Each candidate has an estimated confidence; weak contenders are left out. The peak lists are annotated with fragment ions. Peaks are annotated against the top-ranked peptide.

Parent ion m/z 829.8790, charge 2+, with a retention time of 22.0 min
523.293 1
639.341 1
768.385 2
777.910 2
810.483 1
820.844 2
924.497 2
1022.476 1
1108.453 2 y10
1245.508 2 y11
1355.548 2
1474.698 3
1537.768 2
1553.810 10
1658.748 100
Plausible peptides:
1) SVVQHSGLDGYLSC(cam)H | about even
Neutral mass: 1657.743 Da

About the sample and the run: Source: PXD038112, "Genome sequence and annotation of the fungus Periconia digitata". Sample organism: Periconia digitata. Recorded for this sample: strain: Y3 (CNCM I-4278); material: mycelium. Digested with trypsin. MS used: timsTOF Pro.